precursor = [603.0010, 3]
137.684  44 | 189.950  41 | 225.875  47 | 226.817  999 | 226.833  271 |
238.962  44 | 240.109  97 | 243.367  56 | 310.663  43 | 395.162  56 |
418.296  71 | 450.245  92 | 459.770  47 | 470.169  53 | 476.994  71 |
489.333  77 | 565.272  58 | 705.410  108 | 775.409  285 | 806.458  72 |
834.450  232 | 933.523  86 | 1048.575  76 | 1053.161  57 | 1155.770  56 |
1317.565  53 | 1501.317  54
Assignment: (tmtpro)-IASQ(deam)EVVPLDQFR
Match probability: 98%
Modified residues: a TMTpro tag on the N-terminus and deamidation on Q4; Elemental formula: C75[13C]7H132N18[15N]2O25; Precursor mass error: -2.0 ppm; Bonds covered: 8 of 12; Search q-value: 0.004; Protein's organism: Bdellovibrio bacteriovorus; Measured neutral mass: 1805.981 Da
Matched peaks: 418.296 b1+ | 450.245 y3+ | 489.333 b2+ | 565.272 y4+ | 705.410 b4+ | 775.409 y6+ | 806.458 a5+ | 834.450 b5+ | 933.523 b6+

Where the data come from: For digestion, trypsin was used. The measurements were made on Orbitrap Fusion Lumos.